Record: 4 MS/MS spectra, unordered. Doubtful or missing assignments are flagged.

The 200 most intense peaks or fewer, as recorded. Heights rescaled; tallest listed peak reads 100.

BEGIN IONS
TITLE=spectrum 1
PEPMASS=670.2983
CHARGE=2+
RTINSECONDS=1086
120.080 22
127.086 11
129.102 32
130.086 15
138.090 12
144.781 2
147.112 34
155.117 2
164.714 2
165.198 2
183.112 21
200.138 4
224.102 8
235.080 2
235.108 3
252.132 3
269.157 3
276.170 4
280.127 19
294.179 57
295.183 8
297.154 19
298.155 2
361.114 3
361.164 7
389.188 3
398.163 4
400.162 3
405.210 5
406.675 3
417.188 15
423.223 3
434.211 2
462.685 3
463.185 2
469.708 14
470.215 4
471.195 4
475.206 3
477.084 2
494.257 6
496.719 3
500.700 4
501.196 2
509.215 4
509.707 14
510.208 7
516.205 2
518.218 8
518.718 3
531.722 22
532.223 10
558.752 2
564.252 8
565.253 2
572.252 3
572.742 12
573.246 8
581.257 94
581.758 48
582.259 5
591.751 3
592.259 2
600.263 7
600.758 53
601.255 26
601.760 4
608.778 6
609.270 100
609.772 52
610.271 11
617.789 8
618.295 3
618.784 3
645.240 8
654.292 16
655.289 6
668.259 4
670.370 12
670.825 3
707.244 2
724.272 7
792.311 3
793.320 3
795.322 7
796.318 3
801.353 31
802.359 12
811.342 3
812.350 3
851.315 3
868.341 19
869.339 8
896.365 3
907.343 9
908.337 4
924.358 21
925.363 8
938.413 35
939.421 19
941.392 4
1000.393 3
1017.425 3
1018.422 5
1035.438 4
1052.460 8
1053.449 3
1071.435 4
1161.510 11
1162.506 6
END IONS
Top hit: none found
Measured neutral mass: 1338.582 Da

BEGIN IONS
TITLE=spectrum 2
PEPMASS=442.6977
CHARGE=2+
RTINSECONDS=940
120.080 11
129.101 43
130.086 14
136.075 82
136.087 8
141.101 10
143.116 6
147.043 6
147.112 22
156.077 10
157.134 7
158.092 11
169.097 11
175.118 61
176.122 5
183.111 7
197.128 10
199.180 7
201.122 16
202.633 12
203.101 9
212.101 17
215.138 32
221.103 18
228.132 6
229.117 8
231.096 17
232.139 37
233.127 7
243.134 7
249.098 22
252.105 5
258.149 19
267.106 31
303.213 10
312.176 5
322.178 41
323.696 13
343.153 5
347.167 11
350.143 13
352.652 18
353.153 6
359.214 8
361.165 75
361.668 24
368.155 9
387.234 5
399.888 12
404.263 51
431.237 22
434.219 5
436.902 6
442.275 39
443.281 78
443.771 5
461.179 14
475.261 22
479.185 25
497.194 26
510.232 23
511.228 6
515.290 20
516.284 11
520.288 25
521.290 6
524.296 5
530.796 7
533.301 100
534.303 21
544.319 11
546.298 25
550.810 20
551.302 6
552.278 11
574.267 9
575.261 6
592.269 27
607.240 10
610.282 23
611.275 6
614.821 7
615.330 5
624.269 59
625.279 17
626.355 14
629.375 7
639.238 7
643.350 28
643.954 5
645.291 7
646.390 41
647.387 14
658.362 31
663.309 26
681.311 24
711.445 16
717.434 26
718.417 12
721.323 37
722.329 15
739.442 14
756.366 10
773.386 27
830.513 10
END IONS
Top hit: YPNYDGR, probability 0.95
Elemental formula: C39H53N11O13
From protein: Tripeptidyl-peptidase 2 (tpp-2, Q09541)
Species: Caenorhabditis elegans
Measured neutral mass: 883.381 Da
Assigned peaks: 136.075 [immonium Y] | 158.092 [y1-NH3+] | 175.118 [y1+] | 176.122 [y1+ isotope] | 232.139 [y2+] | 233.127 [a2+] | 347.167 [y3+] | 352.652 [y6-NH3++] | 353.153 [y6-NH3++ isotope] | 361.165 [y6++] | 361.668 [y6++ isotope] | 510.232 [y4+] | 607.240 [y5-NH3+] | 624.269 [y5+] | 721.323 [y6+] | 722.329 [y6+ isotope]

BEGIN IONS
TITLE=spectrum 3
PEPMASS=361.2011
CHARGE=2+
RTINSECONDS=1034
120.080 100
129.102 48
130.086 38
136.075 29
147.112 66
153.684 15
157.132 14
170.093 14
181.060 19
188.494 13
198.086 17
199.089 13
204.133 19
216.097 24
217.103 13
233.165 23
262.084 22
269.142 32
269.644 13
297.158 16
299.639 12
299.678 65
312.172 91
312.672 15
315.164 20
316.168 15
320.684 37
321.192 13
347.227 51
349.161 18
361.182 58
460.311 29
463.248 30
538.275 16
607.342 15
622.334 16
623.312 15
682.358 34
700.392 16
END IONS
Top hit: unassigned
Measured neutral mass: 720.388 Da

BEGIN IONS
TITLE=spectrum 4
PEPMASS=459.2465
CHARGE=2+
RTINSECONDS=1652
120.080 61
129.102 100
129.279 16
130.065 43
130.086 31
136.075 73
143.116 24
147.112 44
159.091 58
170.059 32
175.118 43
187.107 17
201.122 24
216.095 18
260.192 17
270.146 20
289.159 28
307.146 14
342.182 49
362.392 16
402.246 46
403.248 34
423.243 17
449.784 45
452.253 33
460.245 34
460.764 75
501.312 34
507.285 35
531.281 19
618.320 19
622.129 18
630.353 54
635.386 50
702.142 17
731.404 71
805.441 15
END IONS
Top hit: WTEVLNR, probability 0.98
Elemental formula: C41H64N12O12
From protein: HECT-type E3 ubiquitin transferase (eel-1, U4PBY0)
Species: Caenorhabditis elegans
Measured neutral mass: 916.478 Da
Assigned peaks: 159.091 [immonium W] | 175.118 [y1+] | 289.159 [y2+] | 402.246 [y3+] | 501.312 [y4+] | 630.353 [y5+] | 731.404 [y6+]

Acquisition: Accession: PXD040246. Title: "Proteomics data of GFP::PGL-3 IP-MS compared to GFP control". Material from Caenorhabditis elegans was analysed. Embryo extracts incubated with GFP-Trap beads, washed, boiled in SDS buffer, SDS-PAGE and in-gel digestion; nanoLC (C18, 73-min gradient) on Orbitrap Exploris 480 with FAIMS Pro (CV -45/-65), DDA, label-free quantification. Sample details: material: embryos; treatment: heat stress (26 °C); extract: GFP-Trap immunoprecipitation. For digestion, trypsin was used. For these measurements the instrument was Orbitrap Exploris 480 and fragmentation was done by HCD.